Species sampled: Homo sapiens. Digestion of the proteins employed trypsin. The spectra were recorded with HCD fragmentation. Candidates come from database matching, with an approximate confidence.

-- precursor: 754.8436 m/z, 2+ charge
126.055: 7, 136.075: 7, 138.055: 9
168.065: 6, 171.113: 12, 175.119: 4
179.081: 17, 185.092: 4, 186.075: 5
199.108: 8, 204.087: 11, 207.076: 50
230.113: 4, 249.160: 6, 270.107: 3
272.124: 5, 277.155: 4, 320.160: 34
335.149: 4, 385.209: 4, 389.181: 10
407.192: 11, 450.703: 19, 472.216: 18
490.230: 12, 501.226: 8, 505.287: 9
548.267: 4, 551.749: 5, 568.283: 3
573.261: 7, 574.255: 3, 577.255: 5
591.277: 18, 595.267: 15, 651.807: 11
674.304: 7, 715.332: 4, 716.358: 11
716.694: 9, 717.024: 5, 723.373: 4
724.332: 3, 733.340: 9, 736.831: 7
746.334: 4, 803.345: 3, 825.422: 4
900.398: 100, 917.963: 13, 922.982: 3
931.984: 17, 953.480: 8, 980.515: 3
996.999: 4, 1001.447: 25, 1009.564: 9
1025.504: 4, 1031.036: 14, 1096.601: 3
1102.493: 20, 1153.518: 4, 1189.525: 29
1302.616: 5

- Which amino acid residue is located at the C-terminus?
  Residue: arginine (R).

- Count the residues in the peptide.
  Peptide length = 12 residues.

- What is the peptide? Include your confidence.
  (+43.01)-YLSTTPETTHC(+57.02)R
Conf.: 0.99
Other possibilities: n/a

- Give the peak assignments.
  136.075 Imm-Y | 171.113 internal-TP-CO | 175.119 y1 | 179.081 a1 | 199.108 internal-TP | 207.076 b1 | 320.160 b2 | 335.149 y2 | 389.181 b3-H2O | 407.192 b3 | 450.703 y7++ | 490.230 b4-H2O | 501.226 y8++ | 551.749 y9++ | 573.261 y4 | 591.277 b5-H2O | 595.267 y10++ | 651.807 y11++ | 674.304 y5 | 746.334 p-NH3++ | 803.345 y6 | 900.398 y7 | 1001.447 y8 | 1102.493 y9 | 1189.525 y10 | 1302.616 y11

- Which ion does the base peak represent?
  The annotation at m/z 900.398 is y7, which stands for the last 7 residues (PETTHCR), charge 1+.

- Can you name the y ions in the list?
  y1, y2, y4, y5, y6, y7, y8, y9, y10 and y11.

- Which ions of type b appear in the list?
  b1, b2 and b3.